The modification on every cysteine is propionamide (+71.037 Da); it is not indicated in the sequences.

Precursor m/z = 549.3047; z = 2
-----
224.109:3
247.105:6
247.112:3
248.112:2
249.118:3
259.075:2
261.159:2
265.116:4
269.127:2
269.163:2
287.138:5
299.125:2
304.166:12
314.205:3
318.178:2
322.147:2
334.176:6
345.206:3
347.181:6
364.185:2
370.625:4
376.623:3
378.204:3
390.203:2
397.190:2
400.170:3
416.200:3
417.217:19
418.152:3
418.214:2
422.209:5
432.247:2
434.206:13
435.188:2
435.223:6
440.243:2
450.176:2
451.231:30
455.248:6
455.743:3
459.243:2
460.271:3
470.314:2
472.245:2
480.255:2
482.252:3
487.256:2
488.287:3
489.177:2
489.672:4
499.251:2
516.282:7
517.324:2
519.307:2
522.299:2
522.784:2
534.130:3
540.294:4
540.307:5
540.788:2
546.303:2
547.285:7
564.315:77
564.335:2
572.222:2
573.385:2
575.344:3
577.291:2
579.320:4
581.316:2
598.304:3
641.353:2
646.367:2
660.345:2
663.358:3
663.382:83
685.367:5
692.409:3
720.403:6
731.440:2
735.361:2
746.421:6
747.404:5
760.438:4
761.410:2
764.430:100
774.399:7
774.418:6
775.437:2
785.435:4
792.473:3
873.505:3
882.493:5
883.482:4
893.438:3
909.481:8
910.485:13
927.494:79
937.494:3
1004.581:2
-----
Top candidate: GIYTVLFER
P(correct): 99%
Modified residues: none
Calculated monoisotopic mass: 1096.5917 Da
Error: +2.9 ppm
Bond coverage: 5 of 8
Source protein: Mitochondrial 2-oxoglutarate/malate carrier protein (SLC25A11, Q02978)
Location: 100-108
Taxon: Homo sapiens
Residues the ladder does not order: G1-I2, F7-R9
Peaks accounted for: 764.43: y6; 663.38: y5; 927.49: y7; 564.32: y4; 451.23: y3; 417.22: b4-H2O; 434.21: y3-NH3; 909.48: y7-H2O; 516.28: b5-H2O; 547.29: y4-NH3; 334.18: b3; 455.25: y7-H2O++; 746.42: y6-H2O; 435.22: b4; 287.14: y2-NH3; 747.40: y6-NH3; 540.29: precursor-H2O++; 378.20: internal IYT; 314.21: internal TVL; 546.30: y4-H2O; 390.20: internal LFE; 540.79: precursor-NH3++; 261.16: internal LF; 364.19: internal YTV

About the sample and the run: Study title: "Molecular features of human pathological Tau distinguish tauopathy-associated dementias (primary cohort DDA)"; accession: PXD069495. This one is from Homo sapiens. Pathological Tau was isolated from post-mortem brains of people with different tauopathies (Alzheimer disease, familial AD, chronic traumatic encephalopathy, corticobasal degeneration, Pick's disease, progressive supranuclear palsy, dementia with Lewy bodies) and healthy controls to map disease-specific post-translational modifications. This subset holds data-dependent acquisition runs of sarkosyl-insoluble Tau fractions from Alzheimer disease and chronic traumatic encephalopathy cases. Conditions of this sample: material: cerebral cortex; clinical group: chronic traumatic encephalopathy; extract: sarkosyl-insoluble fraction. Digest: trypsin. Measurements were performed with timsTOF Pro as the instrument.